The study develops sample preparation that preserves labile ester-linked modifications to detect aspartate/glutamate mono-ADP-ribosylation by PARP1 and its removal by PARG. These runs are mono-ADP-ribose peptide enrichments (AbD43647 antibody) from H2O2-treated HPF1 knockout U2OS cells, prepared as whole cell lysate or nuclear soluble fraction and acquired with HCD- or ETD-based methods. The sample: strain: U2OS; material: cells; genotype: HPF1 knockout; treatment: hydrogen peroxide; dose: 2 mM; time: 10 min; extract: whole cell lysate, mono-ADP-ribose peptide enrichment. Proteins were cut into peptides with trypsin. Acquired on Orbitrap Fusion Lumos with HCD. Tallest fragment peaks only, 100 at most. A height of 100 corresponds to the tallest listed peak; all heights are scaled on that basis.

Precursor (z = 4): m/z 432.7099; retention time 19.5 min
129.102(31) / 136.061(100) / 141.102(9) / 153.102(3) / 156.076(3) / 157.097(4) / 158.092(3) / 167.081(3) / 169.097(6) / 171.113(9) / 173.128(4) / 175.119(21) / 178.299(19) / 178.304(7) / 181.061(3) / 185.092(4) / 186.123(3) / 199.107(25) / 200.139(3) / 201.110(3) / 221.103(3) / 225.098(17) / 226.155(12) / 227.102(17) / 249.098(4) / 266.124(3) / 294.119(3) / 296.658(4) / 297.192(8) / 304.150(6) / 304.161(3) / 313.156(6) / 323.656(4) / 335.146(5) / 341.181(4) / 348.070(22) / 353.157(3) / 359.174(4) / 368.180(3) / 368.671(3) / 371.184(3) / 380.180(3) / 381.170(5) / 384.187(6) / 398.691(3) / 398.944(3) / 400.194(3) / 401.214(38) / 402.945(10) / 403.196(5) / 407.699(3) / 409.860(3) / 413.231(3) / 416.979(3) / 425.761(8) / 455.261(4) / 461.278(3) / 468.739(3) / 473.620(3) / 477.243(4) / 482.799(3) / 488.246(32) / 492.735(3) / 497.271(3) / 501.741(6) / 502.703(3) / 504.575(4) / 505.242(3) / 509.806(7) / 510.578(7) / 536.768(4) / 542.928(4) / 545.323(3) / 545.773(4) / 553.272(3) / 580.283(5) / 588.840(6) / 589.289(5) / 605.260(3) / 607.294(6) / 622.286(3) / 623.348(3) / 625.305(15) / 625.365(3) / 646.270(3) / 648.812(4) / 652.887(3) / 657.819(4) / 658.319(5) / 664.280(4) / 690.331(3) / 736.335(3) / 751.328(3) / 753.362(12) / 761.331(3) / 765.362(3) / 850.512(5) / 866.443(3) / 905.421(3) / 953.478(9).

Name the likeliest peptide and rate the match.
{"TPSQHSHSIQHSPER": "near certain, 99%"}

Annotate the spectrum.
* 158.092 = y1-17
* 171.113 = a2
* 175.119 = y1
* 199.107 = b2
* 201.110 = y3^2
* 304.150 = y5-18^2
* 304.161 = y2
* 313.156 = y5^2
* 335.146 = int SQH-18
* 353.157 = int SQH
* 368.180 = y6-18^2
* 368.671 = y6-17^2
* 384.187 = y3-17
* 401.214 = y3
* 477.243 = y8^2
* 488.246 = y4
* 510.578 = y13^3
* 536.768 = y9-18^2
* 542.928 = y14^3
* 545.773 = y9^2
* 580.283 = y10-18^2
* 589.289 = y10^2
* 607.294 = y5-18
* 625.305 = y5
* 648.812 = y11-18^2
* 657.819 = y11^2
* 658.319 = y11^2 13C
* 736.335 = y6-17
* 753.362 = y6
* 765.362 = y13^2
* 866.443 = y7
* 953.478 = y8

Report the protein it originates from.
Bcl-2-associated transcription factor 1 (BCLAF1, Q9NYF8), residues 257 to 271.

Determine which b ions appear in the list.
b2.